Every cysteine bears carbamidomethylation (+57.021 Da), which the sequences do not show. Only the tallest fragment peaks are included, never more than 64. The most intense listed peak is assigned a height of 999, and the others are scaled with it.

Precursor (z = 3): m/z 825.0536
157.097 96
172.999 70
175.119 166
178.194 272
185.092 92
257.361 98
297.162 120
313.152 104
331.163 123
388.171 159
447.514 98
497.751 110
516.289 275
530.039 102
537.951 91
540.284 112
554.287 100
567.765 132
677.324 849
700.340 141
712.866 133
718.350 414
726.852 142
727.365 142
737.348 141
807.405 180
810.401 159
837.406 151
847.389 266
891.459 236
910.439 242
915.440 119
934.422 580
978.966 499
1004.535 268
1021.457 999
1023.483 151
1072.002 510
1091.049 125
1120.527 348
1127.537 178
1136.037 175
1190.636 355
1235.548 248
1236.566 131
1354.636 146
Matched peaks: y1 175.12 | b2-H2O 185.09 | b3-H2O 313.15 | b3 331.16 | b8++ 497.75 | y4 516.29 | b9++ 554.29 | b11++ 677.32 | y6-H2O 700.34 | y6 718.35 | b12++ 726.85 | b6 810.40 | y7 847.39 | y16++ 910.44 | y8 934.42 | y17++ 978.97 | y9 1021.46 | y18++ 1072.00 | y10 1120.53 | y19-NH3++ 1127.54 | y19++ 1136.04 | y11 1235.55
Shortlist: {"TTQWHRPSLMDVSSESDNNIR": 0.99}
Mods: none
Formula: C102H161N33O37S
Protein match: E3 ubiquitin-protein ligase NEDD4-like (NEDD4L, Q96PU5)
Species: Homo sapiens

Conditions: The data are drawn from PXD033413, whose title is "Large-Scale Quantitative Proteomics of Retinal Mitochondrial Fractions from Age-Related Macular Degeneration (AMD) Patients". Species sampled: Homo sapiens. Sample conditions: material: retinal pigment epithelium, organelle-enriched fraction; clinical group: no AMD (Minnesota Grading System stage 1). The digesting enzyme was trypsin. Acquisition instrument: Orbitrap Fusion Lumos.